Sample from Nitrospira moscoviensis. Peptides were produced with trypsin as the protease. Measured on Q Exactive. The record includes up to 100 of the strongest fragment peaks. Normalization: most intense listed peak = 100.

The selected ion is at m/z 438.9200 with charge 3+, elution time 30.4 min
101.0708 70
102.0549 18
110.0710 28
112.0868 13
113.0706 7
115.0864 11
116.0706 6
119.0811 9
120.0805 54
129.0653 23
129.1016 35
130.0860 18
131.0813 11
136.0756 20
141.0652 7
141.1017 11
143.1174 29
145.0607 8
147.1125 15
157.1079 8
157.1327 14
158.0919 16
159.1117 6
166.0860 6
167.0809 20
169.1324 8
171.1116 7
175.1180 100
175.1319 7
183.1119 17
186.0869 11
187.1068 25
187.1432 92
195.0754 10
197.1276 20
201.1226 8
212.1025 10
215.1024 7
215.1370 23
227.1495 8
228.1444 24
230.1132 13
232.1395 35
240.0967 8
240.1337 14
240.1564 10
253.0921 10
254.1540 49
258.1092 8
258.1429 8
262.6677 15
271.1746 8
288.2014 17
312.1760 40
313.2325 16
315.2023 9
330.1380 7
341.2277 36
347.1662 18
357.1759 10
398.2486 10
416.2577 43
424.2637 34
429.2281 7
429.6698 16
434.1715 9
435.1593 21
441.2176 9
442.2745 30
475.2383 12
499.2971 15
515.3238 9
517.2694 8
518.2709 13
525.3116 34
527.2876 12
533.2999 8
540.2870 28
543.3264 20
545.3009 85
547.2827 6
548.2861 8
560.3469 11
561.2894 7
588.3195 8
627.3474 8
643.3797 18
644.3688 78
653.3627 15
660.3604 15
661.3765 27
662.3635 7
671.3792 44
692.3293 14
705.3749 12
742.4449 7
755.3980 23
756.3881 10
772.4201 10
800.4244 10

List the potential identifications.
RALTTQVEQLR
Chance of being right: 99%
Alternative assignments: none in contention

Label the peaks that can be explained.
imm(Q) (101.0708) | imm(E) (102.0549) | imm(R-17) (112.0868) | y1-18 (157.1079) | y1-17 (158.0919) | y1 (175.1180) | b2 (228.1444) | y2-17 (271.1746) | y2 (288.2014) | a3 (313.2325) | b3 (341.2277) | internal QVE (357.1759) | y3-18 (398.2486) | y3 (416.2577) | b4-18 (424.2637) | b4 (442.2745) | a5 (515.3238) | b5-18 (525.3116) | y4-18 (527.2876) | b5 (543.3264) | y4 (545.3009) | y5-17 (627.3474) | y5 (644.3688) | b6-18 (653.3627) | b6 (671.3792) | y6-17 (755.3980) | y6 (772.4201)

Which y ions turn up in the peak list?
y1, y2, y3, y4, y5 and y6.

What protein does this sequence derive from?
Serine--tRNA ligase (serS, A0A0K2GAW0), residues 38 to 48.

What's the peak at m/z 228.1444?
The m/z 228.1444 peak is b2, meaning the first 2 residues (RA), charge 1+.

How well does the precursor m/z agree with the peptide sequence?
The theoretical value, m/z 438.9211, yields a relative error of -2.6 ppm.